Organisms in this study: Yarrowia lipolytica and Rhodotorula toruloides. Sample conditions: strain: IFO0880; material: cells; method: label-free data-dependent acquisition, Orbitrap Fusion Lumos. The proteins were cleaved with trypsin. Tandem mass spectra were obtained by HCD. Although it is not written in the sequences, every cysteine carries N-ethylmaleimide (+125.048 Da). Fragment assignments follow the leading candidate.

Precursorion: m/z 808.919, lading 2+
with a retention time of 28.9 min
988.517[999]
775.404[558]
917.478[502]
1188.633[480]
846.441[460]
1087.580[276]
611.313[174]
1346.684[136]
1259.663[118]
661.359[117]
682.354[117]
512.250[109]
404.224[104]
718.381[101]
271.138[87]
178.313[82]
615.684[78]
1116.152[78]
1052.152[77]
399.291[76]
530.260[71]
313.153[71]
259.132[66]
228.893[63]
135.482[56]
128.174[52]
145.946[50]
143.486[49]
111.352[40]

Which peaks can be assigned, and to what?
b3 at 271.138, y3 at 404.224, b6-H2O at 512.250, b6 at 530.260, b7-H2O at 611.313, y6 at 661.359, b8-H2O at 682.354, y7 at 718.381, y8 at 775.404, y9 at 846.441, y10 at 917.478, y11 at 988.517, y12 at 1087.580, y13 at 1188.633, y14 at 1259.663, y15 at 1346.684

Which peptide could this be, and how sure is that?
AAQSATVAAAGGSAVQTR
Confidence in the match: 0.99
Close rivals: -

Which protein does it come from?
RHTO0S03e12574g1_1 (RHTO0S_03e12574g, A0A061ANJ6, Rhodotorula toruloides), residues 166 to 183; number of other genes with the same peptide: 1.

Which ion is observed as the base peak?
m/z 988.517 is assigned as y11, that is, the last 11 residues (AAAGGSAVQTR), charge 1+.

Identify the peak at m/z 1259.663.
Identity of m/z 1259.663: y14 - the last 14 residues (ATVAAAGGSAVQTR), charge 1+.

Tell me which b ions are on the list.
b3 and b6.